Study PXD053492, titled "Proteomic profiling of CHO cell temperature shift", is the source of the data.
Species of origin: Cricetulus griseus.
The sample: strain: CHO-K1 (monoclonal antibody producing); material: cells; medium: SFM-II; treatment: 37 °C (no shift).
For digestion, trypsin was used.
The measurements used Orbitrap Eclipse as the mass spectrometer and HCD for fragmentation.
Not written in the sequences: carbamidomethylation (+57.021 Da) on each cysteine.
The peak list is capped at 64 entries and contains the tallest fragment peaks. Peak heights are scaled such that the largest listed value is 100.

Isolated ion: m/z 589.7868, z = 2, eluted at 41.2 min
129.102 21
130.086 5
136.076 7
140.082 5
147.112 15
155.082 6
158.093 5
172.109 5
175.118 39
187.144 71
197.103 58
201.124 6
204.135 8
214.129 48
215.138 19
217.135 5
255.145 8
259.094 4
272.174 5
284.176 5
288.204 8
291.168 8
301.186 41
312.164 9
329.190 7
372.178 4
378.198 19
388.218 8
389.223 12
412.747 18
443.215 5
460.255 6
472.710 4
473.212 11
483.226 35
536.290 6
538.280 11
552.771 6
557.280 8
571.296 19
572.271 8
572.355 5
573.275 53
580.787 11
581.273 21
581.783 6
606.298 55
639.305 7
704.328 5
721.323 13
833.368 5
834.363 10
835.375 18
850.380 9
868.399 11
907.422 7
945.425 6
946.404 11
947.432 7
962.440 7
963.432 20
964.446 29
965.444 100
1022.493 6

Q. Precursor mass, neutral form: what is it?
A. The expression (m/z − 1.00728) × 2 evaluates to 1177.559 Da.

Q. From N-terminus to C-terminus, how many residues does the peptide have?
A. A total of 10 residues.

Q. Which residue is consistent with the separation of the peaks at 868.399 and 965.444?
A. Spacing 97.045 -> proline (P), residue mass 97.053.

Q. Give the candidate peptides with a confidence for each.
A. GRPFDYNGPR 0.99

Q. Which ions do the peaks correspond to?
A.
m/z 965.44: y8
m/z 197.10: b2-NH3
m/z 606.30: y5
m/z 573.28: b5
m/z 214.13: b2
m/z 175.12: y1
m/z 483.23: y8++
m/z 581.27: prec-NH3++
m/z 721.32: y6
m/z 868.40: y7
m/z 580.79: prec-H2O++
m/z 312.16: y3-NH3
m/z 850.38: b7
m/z 255.15: y2-NH3
m/z 136.08: imm. Y
m/z 329.19: y3
m/z 947.43: y8-H2O
m/z 155.08: internal GP
m/z 158.09: y1-NH3
m/z 272.17: y2

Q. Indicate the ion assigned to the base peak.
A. m/z 965.444 is identified as y8, representing the last 8 residues (PFDYNGPR), charge 1+.